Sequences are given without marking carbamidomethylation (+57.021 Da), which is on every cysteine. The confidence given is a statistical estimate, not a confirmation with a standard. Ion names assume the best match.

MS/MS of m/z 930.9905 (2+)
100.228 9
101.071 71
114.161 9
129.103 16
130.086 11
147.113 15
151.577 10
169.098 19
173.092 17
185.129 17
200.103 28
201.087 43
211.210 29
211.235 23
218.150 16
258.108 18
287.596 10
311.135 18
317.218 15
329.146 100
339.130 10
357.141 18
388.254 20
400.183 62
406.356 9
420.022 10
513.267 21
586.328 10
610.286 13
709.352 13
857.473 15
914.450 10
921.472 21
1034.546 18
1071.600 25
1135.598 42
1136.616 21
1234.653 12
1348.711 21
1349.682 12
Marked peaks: [(101.071, "imm Q"), (129.103, "y1-H2O"), (130.086, "y1-NH3"), (147.113, "y1"), (173.092, "a2"), (185.129, "AL internal"), (200.103, "QA internal"), (201.087, "b2"), (218.150, "y2"), (258.108, "EQ internal"), (311.135, "b3-H2O"), (317.218, "y3"), (329.146, "b3"), (388.254, "y4"), (400.183, "b4"), (513.267, "b5"), (610.286, "b6-NH3"), (709.352, "b7-NH3"), (857.473, "y9-CH4SO"), (921.472, "y9"), (1034.546, "y10"), (1071.600, "y11-CH4SO"), (1135.598, "y11"), (1348.711, "y13")]
Sequence: AEQALNVTLSAIM[+15.9949]DAVAK (99%)
Modifications: oxidation on M13
Chemical formula: C79H137N21O28S
Monoisotopic mass: 1859.9663 Da
Mass error: +0.1 ppm
Explained intensity: 75%
Cleavages seen: 11 of 17
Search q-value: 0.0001
Source protein: DNA-binding protein HU family (hupB2, Q0K5I0)
Taxon: Cupriavidus necator
Precursor neutral mass: 1859.966 Da
Residues the ladder does not order: A1-E2, N6-V7, S10-D14

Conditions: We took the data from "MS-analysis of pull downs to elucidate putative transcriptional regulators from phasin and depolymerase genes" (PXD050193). The sample was taken from Cupriavidus necator H16. Recorded for this sample: strain: Re2058/pCB113 (derived from H16); material: promoter pull-down eluate from crude protein extract; medium: mineral salts medium with canola oil and urea; treatment: promoter DNA pull-down. Proteolysis was carried out with trypsin. The data come from Q Exactive HF. Fragment m/z values are singly charged equivalents where a charge could be assigned, and as recorded otherwise.